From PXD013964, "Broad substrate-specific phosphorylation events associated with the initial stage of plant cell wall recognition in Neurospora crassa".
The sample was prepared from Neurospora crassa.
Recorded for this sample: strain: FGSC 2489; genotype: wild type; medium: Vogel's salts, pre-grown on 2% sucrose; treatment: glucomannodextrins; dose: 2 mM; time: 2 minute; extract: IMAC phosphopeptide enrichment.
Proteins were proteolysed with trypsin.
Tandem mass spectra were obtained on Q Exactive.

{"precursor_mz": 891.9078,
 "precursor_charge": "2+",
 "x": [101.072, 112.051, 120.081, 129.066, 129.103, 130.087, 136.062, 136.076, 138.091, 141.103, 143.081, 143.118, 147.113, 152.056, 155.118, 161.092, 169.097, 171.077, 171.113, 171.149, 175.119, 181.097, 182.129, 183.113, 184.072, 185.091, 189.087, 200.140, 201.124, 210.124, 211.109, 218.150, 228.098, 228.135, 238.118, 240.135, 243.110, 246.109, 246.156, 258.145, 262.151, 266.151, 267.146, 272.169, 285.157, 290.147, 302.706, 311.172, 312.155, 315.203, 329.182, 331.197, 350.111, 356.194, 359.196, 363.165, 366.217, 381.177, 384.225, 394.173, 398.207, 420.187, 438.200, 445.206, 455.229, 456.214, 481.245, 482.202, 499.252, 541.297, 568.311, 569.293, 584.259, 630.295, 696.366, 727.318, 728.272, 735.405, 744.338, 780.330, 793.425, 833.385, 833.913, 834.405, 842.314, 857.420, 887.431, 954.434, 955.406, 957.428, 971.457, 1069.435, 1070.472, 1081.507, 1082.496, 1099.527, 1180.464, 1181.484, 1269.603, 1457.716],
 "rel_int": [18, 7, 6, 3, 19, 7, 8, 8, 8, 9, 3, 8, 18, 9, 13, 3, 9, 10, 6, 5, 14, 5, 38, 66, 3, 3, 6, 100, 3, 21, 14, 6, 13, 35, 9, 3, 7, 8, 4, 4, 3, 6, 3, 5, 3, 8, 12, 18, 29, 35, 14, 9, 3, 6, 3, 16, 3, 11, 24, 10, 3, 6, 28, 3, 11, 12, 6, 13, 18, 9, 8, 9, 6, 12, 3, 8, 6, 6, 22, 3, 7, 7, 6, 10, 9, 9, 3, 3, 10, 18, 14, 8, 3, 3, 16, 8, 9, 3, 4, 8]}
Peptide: QVTSGIQNLNMDS[Phospho]PAK
Probability correct: 99%
Modifications: phosphorylation on S13 | Theoretical neutral mass: 1781.8019 Da | Precursor mass error: -0.5 ppm | Explained intensity: 59% | Backbone bonds with an ion: 10 of 15 | From protein: Ribonucleoside-diphosphate reductase small chain (rnr-2, Q9C167) | Location: 10-25 | Species: Neurospora crassa
Fragment matches: {"y1": 147.113, "y2": 218.150, "y3": 315.203, "y4": 482.202, "y6": 728.272, "y7": 842.314, "y8": 955.406, "y9": 1069.435, "b2": 228.135, "b3": 329.182, "y1-H2O": 129.103, "y1-NH3": 130.087, "y2-NH3": 201.124, "y4-H3PO4": 384.225, "y5-H3PO4": 499.252, "y6-H3PO4": 630.295, "y7-H3PO4": 744.338, "y8-H3PO4": 857.420, "y9-H3PO4": 971.457, "y10-H3PO4": 1099.527, "y10-NH3": 1180.464, "y14-H3PO4": 1457.716, "b2-H2O": 210.124, "b2-NH3": 211.109, "b3-H2O": 311.172, "b3-NH3": 312.155, "b4-H2O": 398.207, "b5-H2O": 455.229, "b5-NH3": 456.214, "b6-H2O": 568.311, "b6-NH3": 569.293, "b7-H2O": 696.366, "a1": 101.072, "a2": 200.140, "int. PA-CO": 141.103, "int. GI-CO": 143.118, "int. TS-CO": 161.092, "int. PA": 169.097, "int. TS-H2O": 171.077, "int. GI": 171.113, "int. TS": 189.087, "int. TSG-H2O": 228.098, "int. SGI-H2O": 240.135, "int. QN": 243.110, "int. TSG": 246.109, "int. SGI": 258.145, "int. IQN": 356.194, "int. TSGI": 359.196}